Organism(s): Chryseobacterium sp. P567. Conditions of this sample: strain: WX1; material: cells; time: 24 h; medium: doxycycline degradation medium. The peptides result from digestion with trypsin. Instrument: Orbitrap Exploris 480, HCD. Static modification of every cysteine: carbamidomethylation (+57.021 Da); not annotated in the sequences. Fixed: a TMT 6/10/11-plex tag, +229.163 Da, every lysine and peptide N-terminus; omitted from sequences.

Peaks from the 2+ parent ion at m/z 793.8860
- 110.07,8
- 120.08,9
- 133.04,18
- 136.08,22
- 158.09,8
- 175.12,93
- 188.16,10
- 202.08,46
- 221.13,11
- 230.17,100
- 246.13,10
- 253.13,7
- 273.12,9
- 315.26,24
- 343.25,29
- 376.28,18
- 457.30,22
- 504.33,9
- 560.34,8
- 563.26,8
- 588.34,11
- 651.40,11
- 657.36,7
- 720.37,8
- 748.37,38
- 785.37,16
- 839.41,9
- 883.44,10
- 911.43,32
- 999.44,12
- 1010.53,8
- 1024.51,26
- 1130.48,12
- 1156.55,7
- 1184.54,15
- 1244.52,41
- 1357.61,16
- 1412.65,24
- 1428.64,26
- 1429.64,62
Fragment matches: y1 = 175.12; y4 = 563.26; y6 = 839.41; y7 = 999.44; y8 = 1130.48; y9 = 1244.52; b1 = 343.25; b2 = 457.30; b3 = 588.34; b4 = 748.37; b5 = 911.43; b6 = 1024.51; b7 = 1184.54; b9 = 1412.65; y1-17 = 158.09; y2-17 = 273.12; a1 = 315.26; a3 = 560.34; a4 = 720.37; a5 = 883.44; a7 = 1156.55; precursor-17^2+ = 785.37; C(cam) immonium = 133.04; Y immonium = 136.08; cleaved tag = 230.17
Possible peptides:
1) LNMCYLCIDR (0.99)
PTMs: only the fixed ones
Calculated mass: 1585.7618 Da
Error: -2.7 ppm
Bonds covered: 8 of 9
Observed mass: 1585.757 Da